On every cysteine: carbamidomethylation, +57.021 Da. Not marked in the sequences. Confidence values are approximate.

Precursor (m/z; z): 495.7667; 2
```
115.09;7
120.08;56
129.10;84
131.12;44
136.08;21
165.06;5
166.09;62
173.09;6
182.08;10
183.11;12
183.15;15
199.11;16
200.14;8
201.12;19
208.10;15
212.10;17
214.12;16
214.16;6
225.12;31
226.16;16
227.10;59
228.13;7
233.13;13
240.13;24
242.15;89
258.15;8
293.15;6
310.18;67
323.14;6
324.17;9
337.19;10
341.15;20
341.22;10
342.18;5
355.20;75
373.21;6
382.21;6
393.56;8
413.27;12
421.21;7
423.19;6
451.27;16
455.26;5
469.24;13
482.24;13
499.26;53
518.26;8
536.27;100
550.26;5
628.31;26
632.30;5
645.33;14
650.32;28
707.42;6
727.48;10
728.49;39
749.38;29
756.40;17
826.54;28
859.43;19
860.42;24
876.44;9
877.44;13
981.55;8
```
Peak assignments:
ion	m/z
y_1 +Y	182.08
y_2 +K	310.18
y_4 +PE	536.27
y_5 +N	650.32
y_6 +V	749.38
y_7 +Q	877.44
b_2 +IQ	242.15
b_3 +V	341.22
b_4 +N	455.26
y_2-NH3	293.15
y_3-H2O	421.21
y_4-H2O	518.26
y_5-H2O	632.30
y_7-H2O	859.43
y_7-NH3	860.42
b_2-NH3	225.12
a_2	214.16
NPE-H2O internal	323.14
PEK-H2O internal	337.19
NPE internal	341.15
QVN internal	342.18
PEK internal	355.20
NPEK internal	469.24
immonium Y	136.08
Possible peptides:
- IQVNPEKY (confidence 0.99)
Elemental formula: C45H71N11O14
Theoretical neutral mass: 989.5182 Da
Precursor mass error: +0.7 ppm
Measured neutral mass: 989.519 Da
Specificity: one end was not made by the enzyme
Order not shown by the fragments: P5-E6

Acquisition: The biological material was derived from Caenorhabditis elegans. Proteins were digested with chymotrypsin.